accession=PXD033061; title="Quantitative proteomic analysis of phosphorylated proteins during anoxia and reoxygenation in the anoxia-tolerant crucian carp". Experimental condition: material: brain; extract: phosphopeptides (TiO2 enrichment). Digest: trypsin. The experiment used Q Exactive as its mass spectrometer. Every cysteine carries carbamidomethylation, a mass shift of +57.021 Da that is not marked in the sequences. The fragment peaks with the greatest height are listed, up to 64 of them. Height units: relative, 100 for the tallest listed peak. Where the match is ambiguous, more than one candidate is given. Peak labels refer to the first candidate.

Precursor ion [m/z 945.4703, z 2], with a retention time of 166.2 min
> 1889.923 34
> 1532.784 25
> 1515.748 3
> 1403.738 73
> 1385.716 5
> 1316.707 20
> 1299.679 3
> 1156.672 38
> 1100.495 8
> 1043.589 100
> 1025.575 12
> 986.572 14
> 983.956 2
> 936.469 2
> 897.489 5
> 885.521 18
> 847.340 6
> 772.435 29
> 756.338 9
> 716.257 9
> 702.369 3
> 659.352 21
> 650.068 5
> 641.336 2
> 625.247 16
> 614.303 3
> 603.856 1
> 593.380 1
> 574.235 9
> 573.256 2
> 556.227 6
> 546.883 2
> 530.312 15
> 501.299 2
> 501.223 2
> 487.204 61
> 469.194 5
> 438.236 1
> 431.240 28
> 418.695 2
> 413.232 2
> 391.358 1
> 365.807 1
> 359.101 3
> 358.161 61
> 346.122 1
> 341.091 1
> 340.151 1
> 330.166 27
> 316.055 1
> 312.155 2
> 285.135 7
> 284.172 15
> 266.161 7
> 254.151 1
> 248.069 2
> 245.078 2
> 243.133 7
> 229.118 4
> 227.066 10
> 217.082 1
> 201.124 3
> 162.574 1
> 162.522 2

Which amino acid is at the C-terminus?
Lysine, written K.

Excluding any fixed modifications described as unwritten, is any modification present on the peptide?
Yes. Reportable: acetylation on the N-terminus.

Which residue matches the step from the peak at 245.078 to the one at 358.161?
Observed 113.083, residue mass 113.084, matched to leucine or isoleucine (L/I).

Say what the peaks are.
201.124 [internal DL-CO] | 217.082 [a2] | 227.066 [b2-H2O] | 229.118 [internal DL] | 243.133 [internal LE] | 245.078 [b2] | 248.069 [internal SC] | 266.161 [y2-H2O] | 284.172 [y2] | 285.135 [internal FH] | 330.166 [a3] | 340.151 [b3-H2O] | 358.161 [b3] | 413.232 [y3-H2O] | 431.240 [y3] | 469.194 [b4-H2O] | 487.204 [b4] | 530.312 [y4] | 556.227 [b5-H2O] | 574.235 [b5] | 641.336 [y5-H2O] | 659.352 [y5] | 702.369 [y12^2+] | 716.257 [b6-H2O] | 772.435 [y6] | 885.521 [y7] | 936.469 [prec-H2O^2+] | 986.572 [y8] | 1025.575 [y9-H2O] | 1043.589 [y9] | 1100.495 [b10-H2O] | 1156.672 [y10] | 1299.679 [y11-NH3] | 1316.707 [y11] | 1385.716 [y12-H2O] | 1403.738 [y12] | 1515.748 [y13-NH3] | 1532.784 [y13] | 1889.923 [prec]

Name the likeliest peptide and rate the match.
[+42.0106]-SDLESCLGTIIEVFHK
How sure: 0.99
Also possible: nothing close

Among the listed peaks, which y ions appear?
y2, y3, y4, y5, y6, y7, y8, y9, y10, y11, y12 and y13.

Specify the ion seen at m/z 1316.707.
Ion y11 is the peak at m/z 1316.707: the last 11 residues (CLGTIIEVFHK), charge 1+.

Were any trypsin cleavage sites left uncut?
Missed cleavages: none.

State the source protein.
Protein S100-B-like (LOC113069716, A0A6P6MQB3, Carassius auratus), residues 2 to 17.